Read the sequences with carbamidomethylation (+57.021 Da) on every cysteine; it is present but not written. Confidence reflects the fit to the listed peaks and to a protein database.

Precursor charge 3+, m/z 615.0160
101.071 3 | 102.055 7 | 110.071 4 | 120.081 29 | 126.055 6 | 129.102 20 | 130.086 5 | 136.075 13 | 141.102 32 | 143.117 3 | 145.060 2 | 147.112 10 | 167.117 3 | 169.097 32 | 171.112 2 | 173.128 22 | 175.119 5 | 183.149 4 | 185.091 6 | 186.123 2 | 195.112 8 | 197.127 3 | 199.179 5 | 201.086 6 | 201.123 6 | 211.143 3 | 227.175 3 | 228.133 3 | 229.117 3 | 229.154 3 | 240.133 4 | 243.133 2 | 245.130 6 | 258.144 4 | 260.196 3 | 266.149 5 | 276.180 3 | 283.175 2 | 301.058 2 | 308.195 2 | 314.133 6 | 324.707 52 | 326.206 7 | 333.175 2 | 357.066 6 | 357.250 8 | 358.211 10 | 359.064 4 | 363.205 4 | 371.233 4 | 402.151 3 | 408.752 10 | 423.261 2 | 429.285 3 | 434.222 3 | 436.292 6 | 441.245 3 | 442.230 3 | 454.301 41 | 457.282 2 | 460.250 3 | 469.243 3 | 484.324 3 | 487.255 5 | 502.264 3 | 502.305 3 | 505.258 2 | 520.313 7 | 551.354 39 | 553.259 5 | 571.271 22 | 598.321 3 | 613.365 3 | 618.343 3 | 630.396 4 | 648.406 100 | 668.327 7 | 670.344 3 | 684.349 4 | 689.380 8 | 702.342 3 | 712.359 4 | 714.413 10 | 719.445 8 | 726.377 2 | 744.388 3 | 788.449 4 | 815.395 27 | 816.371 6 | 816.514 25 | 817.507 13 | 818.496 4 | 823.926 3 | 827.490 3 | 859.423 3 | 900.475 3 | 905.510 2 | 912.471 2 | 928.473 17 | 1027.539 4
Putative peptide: [+42.0106]-AAEKEPFLVPAPPPPLK
Assignment confidence: 0.99
Mods: acetylation on the N-terminus
Elemental formula: C89H139N19O23
Calculated mass: 1842.0291 Da
Mass error: -1.6 ppm
Protein's organism: Homo sapiens
Order not fixed by the main ion series: A1-A2
Ion assignments: E immonium at 102.055, F immonium at 120.081, y1-H2O at 129.102, y1-NH3 at 130.086, internal PA-CO at 141.102, y1 at 147.112, internal PP-CO at 167.117, internal PA at 169.097, internal PL-CO at 183.149, b2 at 185.091, internal PP at 195.112, internal VP at 197.127, internal AE at 201.086, internal PL at 211.143, internal EK-H2O at 240.133, internal PF at 245.130, internal EK at 258.144, y2 at 260.196, internal PAP at 266.149, y5²⁺ at 276.180, internal PPL at 308.195, b3 at 314.133, y6²⁺ at 324.707, y3 at 357.250, internal PFL at 358.211, internal PAPP at 363.205, y8²⁺ at 408.752, y4-H2O at 436.292, b4 at 442.230, y4 at 454.301, internal PFLV at 457.282, internal EPFL at 487.255, internal KEPF at 502.264, internal PPPPL at 502.305, y5 at 551.354, b5-H2O at 553.259, b5 at 571.271, b11²⁺ at 598.321, y6 at 648.406, b6 at 668.327, y7 at 719.445, b7 at 815.395, a8 at 900.475, b8 at 928.473, b9 at 1027.539

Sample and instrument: The biological material was derived from Homo sapiens. Conditions of this sample: run type: fraction series; strain: HCCLM3; material: cells; health: hepatocellular carcinoma; method: Q Exactive, data-dependent LC-MS/MS. The spectra were recorded with HCD fragmentation.